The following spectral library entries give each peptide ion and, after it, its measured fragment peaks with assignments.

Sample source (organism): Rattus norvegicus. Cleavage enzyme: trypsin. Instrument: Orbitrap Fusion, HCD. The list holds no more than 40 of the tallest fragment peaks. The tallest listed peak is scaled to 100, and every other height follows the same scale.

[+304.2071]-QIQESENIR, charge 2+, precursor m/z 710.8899
> 158.092 19 [y1-17];
> 175.119 80 [y1];
> 199.071 10;
> 200.139 13;
> 212.773 11;
> 212.781 23;
> 212.809 10;
> 230.170 22;
> 233.180 9;
> 271.176 10 [y2-17];
> 274.187 37;
> 288.203 20 [y2];
> 305.214 18 [whole tag];
> 322.241 12;
> 385.219 27 [y3-17];
> 402.246 53 [y3];
> 405.278 19 [a1];
> 406.262 22;
> 433.273 100 [b1];
> 518.362 12 [a2];
> 546.357 37 [b2];
> 618.320 60 [y5];
> 660.367 52;
> 674.415 26 [b3];
> 747.362 10 [y6];
> 803.459 17 [b4];
> 875.422 14 [y7];
> 988.505 26 [y8];
> 1016.500 17;
> 1133.575 11 [b7];
> 1242.611 20;
> 1243.611 23;
> 1247.626 14;
> 1248.626 25;
> 1259.635 52;
> 1260.634 81;
> 1263.641 26;
> 1264.648 48;
> 1265.651 90;
> 1266.652 93
ID confidence: 99%